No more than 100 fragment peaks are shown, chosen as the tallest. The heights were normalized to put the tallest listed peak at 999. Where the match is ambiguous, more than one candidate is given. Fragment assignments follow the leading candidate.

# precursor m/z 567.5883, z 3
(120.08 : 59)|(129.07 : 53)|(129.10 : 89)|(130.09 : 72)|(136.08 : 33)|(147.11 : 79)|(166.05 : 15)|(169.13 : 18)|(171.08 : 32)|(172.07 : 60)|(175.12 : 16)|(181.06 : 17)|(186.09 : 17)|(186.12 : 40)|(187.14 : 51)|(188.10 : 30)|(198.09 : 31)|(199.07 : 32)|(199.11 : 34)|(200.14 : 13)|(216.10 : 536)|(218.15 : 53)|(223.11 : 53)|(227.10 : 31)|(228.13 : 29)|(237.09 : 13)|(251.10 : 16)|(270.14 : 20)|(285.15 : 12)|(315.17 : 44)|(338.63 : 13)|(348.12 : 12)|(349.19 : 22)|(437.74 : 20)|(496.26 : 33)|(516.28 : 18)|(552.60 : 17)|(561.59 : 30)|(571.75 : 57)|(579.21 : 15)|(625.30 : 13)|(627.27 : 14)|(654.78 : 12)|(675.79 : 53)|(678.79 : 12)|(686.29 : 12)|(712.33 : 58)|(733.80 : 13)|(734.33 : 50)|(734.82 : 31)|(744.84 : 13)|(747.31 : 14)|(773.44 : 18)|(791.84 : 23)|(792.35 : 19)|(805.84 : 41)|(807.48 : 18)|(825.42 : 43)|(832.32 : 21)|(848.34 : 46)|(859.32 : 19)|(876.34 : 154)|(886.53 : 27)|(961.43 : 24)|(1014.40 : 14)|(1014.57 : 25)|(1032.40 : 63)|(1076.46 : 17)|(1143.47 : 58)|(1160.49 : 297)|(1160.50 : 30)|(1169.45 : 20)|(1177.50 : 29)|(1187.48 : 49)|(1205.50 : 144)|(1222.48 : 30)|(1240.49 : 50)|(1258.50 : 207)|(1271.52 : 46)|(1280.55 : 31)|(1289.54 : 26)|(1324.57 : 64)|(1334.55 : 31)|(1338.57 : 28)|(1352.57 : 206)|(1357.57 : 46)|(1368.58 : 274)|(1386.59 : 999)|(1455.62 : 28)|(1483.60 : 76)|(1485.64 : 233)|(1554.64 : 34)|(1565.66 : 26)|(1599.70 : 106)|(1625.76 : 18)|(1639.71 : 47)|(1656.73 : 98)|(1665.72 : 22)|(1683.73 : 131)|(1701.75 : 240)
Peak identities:
y1 +K 147.11
y2 +A 218.15
y3 +M 349.19
y4 +F 496.26
y5 +E 625.30
y6 +S 712.33
y7 +L 825.42
y11 1289.54
y12 +P 1386.59
y14 +NV 1599.70
b2 +TN 216.10
b3 +V 315.17
b5 +PE[+37.9469] 579.21
b8 +PAE 876.34
b10 +LS 1076.46
b11 +E 1205.50
b12 +F 1352.57
b13 +M 1483.60
b14 +A 1554.64
y1-H2O 129.10
y1-NH3 130.09
y2-H2O 200.14
y11-H2O 1271.52
y12-H2O 1368.58
y13-H2O²⁺ 734.33
y13-NH3²⁺ 734.82
y14-NH3²⁺ 791.84
b2-H2O 198.09
b2-NH3 199.07
b8-NH3 859.32
b11-H2O 1187.48
b12-H2O 1334.55
a2 188.10
a8 848.34
a11 1177.50
a12 1324.57
a13 1455.62
Imm-F 120.08
ID: TNVPEPAELSEFMAK, carrying a calcium ion in place of two protons (+37.947 Da) at an undetermined site, probability 0.90
Neutral mass: 1699.743 Da

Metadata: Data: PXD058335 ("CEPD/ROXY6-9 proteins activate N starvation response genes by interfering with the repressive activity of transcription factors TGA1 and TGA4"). The sample was taken from Arabidopsis thaliana. Digestion of the proteins employed trypsin. The mass spectrometer used for acquisition was Q Exactive HF. The software merged each recognised isotope cluster into one peak at charge 1.